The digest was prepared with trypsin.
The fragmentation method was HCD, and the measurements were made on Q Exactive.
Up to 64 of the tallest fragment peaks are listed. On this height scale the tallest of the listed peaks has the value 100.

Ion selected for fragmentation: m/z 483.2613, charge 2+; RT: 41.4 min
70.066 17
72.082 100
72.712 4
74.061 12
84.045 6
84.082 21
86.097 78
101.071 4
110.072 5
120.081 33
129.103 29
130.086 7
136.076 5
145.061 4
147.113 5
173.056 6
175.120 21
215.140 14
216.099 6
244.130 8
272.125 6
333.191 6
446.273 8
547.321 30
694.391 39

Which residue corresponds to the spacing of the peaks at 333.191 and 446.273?
Peak-to-peak difference 113.082; matches leucine or isoleucine (L/I), residue mass 113.084.

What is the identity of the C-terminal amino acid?
It is arginine (R).

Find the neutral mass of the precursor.
964.508 Da, from (m/z − 1.00728) × 2.

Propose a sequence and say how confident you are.
- DGVFTISAR	99%

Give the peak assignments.
immonium V = 72.08; immonium T = 74.06; immonium L/I = 86.10; immonium F = 120.08; a2 = 145.06; b2 = 173.06; y1 = 175.12; internal TI = 215.14; a3 = 244.13; b3 = 272.13; y3 = 333.19; y4 = 446.27; y5 = 547.32; y6 = 694.39

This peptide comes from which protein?
Adenylate cyclase-associated CAP C-terminal domain-containing protein (DDB_G0275519, Q86IB4), residues 102 to 110.

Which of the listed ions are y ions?
y1, y3, y4, y5 and y6.